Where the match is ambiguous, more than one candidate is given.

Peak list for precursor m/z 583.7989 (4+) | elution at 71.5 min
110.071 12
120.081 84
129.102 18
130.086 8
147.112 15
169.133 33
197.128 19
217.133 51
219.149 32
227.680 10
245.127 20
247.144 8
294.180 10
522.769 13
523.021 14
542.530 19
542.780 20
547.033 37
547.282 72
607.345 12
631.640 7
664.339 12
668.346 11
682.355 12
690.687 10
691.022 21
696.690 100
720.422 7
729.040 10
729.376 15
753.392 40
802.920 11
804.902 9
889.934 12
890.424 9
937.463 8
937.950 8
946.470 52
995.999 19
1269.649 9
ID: FPPVLLRPGEEYDHTTWFK
Confidence: 90%
Close rivals: n/a
PTMs: none
Calculated monoisotopic mass: 2331.1688 Da
Error: -1.0 ppm
Precursor neutral mass: 2331.166 Da
Peak assignments:
110.071 12 imm H
120.081 84 imm F
129.102 18 y1-18
130.086 8 y1-17
147.112 15 y1
169.133 33 int(PV-28)
197.128 19 int(PV)
217.133 51 a2
219.149 32 none
227.680 10 none
245.127 20 b2
247.144 8 none
294.180 10 y2
522.769 13 y17^4+
523.021 14 y17^4+ M+1
542.530 19 none
542.780 20 none
547.033 37 y18^4+
547.282 72 y18^4+ M+1
607.345 12 none
631.640 7 none
664.339 12 y16^3+
668.346 11 none
682.355 12 y5
690.687 10 none
691.022 21 none
696.690 100 y17^3+
720.422 7 none
729.040 10 y18^3+
729.376 15 y18^3+ M+1
753.392 40 none
802.920 11 none
804.902 9 none
889.934 12 y14^2+
890.424 9 none
937.463 8 y15-18^2+
937.950 8 y15-17^2+
946.470 52 y15^2+
995.999 19 y16^2+
1269.649 9 none

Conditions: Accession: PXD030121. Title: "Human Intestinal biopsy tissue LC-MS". Source species: Homo sapiens. Sample conditions: material: colon biopsy tissue; clinical group: severe ulcerative colitis; treatment: none (no infliximab history). Digestion protease: trypsin. The measurements used Orbitrap Exploris 480 as the mass spectrometer and HCD for fragmentation.